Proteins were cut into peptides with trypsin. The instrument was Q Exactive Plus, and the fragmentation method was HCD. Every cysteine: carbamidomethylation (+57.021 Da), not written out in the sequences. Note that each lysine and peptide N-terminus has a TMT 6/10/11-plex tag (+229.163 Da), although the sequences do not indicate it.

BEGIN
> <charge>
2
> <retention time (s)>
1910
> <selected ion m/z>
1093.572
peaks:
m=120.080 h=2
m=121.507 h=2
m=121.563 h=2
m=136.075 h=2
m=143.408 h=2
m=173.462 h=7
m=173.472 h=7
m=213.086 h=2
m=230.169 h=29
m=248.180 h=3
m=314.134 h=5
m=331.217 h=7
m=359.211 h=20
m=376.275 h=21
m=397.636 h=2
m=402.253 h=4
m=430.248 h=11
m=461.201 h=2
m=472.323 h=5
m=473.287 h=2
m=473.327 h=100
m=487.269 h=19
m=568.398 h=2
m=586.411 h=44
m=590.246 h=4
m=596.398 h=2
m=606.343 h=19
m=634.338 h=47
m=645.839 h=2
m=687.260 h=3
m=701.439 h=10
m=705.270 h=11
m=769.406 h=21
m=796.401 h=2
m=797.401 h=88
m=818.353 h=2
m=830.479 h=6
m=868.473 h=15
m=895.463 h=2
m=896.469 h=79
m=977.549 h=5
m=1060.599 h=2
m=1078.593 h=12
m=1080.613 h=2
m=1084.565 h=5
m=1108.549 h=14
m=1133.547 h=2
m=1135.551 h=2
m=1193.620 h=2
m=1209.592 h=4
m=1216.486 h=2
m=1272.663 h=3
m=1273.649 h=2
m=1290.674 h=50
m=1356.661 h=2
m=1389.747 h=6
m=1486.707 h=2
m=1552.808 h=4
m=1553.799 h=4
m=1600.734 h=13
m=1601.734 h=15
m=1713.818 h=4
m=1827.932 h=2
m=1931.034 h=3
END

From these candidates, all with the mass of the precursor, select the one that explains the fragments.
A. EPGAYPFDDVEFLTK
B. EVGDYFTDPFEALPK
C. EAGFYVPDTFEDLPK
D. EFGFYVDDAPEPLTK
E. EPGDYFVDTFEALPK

C, peptide EAGFYVPDTFEDLPK. b and y ions matched to peaks: 4 for A, 7 for B, 24 for C, 3 for D and 7 for E.

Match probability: 99%
Fragment matches: 376.275 = y1, 473.327 = y2, 586.411 = y3, 701.439 = y4, 830.479 = y5, 977.549 = y6, 1078.593 = y7, 1193.620 = y8, 1290.674 = y9, 645.839 = y9(2+), 1389.747 = y10, 1552.808 = y11, 1827.932 = y14, 359.211 = b1, 430.248 = b2, 487.269 = b3, 634.338 = b4, 797.401 = b5, 896.469 = b6, 1108.549 = b8, 1209.592 = b9, 1356.661 = b10, 1600.734 = b12, 1713.818 = b13, 568.398 = y3-H2O, 1272.663 = y9-H2O, 1273.649 = y9-NH3, 331.217 = a1, 402.253 = a2, 606.343 = a4, 769.406 = a5, 868.473 = a6, 1084.565 = precursor-H2O(2+), 213.086 = internal PD, 314.134 = internal PDT, 461.201 = internal PDTF, 590.246 = internal PDTFE, 705.270 = internal PDTFED, 120.080 = Imm-F, 136.075 = Imm-Y, 230.169 = whole tag, 1553.799 = y11 isotope, 1601.734 = b12 isotope